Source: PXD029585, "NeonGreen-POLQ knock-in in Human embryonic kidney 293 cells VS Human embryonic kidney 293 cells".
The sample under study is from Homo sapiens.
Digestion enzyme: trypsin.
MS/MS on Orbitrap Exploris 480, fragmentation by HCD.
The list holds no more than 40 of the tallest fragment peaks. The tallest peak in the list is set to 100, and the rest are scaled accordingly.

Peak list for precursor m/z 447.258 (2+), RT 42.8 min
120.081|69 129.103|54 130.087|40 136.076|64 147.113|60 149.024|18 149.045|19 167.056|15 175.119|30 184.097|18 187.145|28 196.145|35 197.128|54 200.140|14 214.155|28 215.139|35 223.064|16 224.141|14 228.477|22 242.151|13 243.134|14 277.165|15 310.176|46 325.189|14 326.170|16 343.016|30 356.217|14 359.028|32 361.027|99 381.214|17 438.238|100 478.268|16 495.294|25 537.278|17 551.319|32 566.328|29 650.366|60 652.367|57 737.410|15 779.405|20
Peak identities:
147.113  y1
310.176  y2
381.214  y3
438.238  y4
551.319  y5
652.367  y6
242.151  b2
129.103  y1-H2O
130.087  y1-NH3
224.141  b2-H2O
325.189  b3-H2O
326.170  b3-NH3
495.294  b5-H2O
566.328  b6-H2O
214.155  a2
187.145  internal-LT-CO
197.128  internal-LT-H2O
215.139  internal-LT
136.076  imm Y
First choice: QLTLGAYK 99%
Mods: none; Elemental formula: C41H68N10O12; Calculated mass: 892.5018 Da; Intensity explained: 55%; Bond coverage: 6 of 7; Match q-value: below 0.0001; Organism: Homo sapiens; Observed mass: 892.501 Da; Order not shown by the fragments: Q1-L2